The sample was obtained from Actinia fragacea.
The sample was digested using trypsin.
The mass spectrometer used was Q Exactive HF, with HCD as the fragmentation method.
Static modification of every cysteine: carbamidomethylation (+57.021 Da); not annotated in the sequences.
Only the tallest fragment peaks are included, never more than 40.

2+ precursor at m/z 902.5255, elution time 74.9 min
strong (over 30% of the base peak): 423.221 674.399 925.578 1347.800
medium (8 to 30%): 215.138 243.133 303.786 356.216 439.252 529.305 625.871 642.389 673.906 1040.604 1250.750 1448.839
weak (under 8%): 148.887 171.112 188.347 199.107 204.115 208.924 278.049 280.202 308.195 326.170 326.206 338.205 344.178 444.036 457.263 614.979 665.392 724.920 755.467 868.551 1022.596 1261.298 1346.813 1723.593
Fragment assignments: y5 = 529.305; y6 +L = 642.389; y7 +I = 755.467; y8 +L = 868.551; y9 +G = 925.578; y10 +N[Deamidated] = 1040.604; y12 +PL = 1250.750; y12^2+ = 625.871; y13 +P = 1347.800; y13^2+ = 674.399; y14 +T = 1448.839; y14^2+ = 724.920; b2 +EL = 243.133; b3 +I = 356.216; b4 +T = 457.263; y10-H2O = 1022.596; y13-H2O^2+ = 665.392; b3-H2O = 338.205; b4-H2O = 439.252; a2 = 215.138; internal-GL = 171.112; internal-TP = 199.107; internal-PPL = 308.195; internal-PLN[Deamidated] = 326.170; internal-PPLN[Deamidated] = 423.221
Proposed peptide: ELITPPLN[Deamidated]GLILPGVTR [99%]
Modifications: deamidation on N8
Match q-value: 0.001
Neutral mass: 1803.036 Da
Order not shown by the fragments: E1-L2, P6-L7, P13-R17